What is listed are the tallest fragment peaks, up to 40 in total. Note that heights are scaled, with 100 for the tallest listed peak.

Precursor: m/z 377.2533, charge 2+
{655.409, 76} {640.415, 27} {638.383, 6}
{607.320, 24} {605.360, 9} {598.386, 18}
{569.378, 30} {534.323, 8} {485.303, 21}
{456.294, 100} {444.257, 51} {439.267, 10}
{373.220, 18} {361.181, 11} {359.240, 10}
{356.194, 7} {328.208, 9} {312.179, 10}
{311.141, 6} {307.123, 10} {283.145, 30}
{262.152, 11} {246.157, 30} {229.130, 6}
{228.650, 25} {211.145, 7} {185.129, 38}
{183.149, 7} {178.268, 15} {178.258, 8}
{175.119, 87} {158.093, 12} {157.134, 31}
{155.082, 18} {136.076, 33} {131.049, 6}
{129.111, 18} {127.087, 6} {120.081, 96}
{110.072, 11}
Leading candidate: LALPLAR [50%]; IALPLAR [50%]
Measured neutral mass: 752.492 Da
Ion assignments, assuming the first:
{655.409, 76} [unassigned] {640.415, 27} [y_6] {638.383, 6} [unassigned]
{607.320, 24} [unassigned] {605.360, 9} [unassigned] {598.386, 18} [unassigned]
{569.378, 30} [y_5] {534.323, 8} [unassigned] {485.303, 21} [unassigned]
{456.294, 100} [y_4] {444.257, 51} [unassigned] {439.267, 10} [y_4-NH3]
{373.220, 18} [unassigned] {361.181, 11} [unassigned] {359.240, 10} [y_3]
{356.194, 7} [unassigned] {328.208, 9} [unassigned] {312.179, 10} [unassigned]
{311.141, 6} [unassigned] {307.123, 10} [unassigned] {283.145, 30} [unassigned]
{262.152, 11} [unassigned] {246.157, 30} [y_2] {229.130, 6} [y_2-NH3]
{228.650, 25} [y_4 2+] {211.145, 7} [int LP] {185.129, 38} [b_2]
{183.149, 7} [int LP-CO] {178.268, 15} [unassigned] {178.258, 8} [unassigned]
{175.119, 87} [y_1] {158.093, 12} [y_1-NH3] {157.134, 31} [a_2]
{155.082, 18} [unassigned] {136.076, 33} [unassigned] {131.049, 6} [unassigned]
{129.111, 18} [unassigned] {127.087, 6} [unassigned] {120.081, 96} [unassigned]
{110.072, 11} [unassigned]

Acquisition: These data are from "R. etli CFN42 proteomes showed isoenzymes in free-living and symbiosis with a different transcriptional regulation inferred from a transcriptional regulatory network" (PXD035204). Derived from Rhizobium etli CFN 42. The sample: strain: CFN42; material: free-living cells; setting: free-living culture; time: 6 h growth; medium: minimal medium with ammonium chloride and succinate. Protease: trypsin. Acquired on LTQ with HCD.